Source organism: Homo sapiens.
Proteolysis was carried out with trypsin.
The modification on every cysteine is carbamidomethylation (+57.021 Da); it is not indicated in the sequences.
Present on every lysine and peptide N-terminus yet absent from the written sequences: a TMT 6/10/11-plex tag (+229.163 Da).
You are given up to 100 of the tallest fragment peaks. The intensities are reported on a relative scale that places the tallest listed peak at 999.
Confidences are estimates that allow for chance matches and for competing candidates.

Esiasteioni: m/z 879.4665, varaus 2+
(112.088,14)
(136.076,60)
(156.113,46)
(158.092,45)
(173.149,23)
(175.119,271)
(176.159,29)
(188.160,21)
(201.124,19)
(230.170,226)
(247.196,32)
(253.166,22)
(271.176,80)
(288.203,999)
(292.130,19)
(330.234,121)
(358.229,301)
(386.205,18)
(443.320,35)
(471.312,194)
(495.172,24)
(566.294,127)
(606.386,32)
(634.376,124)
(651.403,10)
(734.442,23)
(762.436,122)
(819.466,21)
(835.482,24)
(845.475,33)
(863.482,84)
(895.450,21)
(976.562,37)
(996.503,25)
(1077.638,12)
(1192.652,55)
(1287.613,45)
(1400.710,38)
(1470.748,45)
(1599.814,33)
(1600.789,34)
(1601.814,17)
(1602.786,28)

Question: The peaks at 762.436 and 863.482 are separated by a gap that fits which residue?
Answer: They sit 101.046 apart, and that matches threonine (T) (residue mass 101.048).

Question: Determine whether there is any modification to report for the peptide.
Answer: No.

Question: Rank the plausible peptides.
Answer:
1. QLYQTLTDYDIR | very strong

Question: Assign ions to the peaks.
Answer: 175.119 y1; 288.203 y2; 566.294 y4; 895.450 y7; 996.503 y8; 1287.613 y10; 1400.710 y11; 358.229 b1; 471.312 b2; 634.376 b3; 762.436 b4; 863.482 b5; 976.562 b6; 1192.652 b8; 158.092 y1-NH3; 271.176 y2-NH3; 386.205 y3-NH3; 845.475 b5-H2O; 330.234 a1; 443.320 a2; 606.386 a3; 734.442 a4; 835.482 a5; 292.130 internal-YQ; 495.172 internal-TDYD; 112.088 imm. R-NH3; 136.076 imm. Y; 230.170 intact tag

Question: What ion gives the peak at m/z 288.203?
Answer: That's y2 at m/z 288.203, in other words the last 2 residues (IR), charge 1+.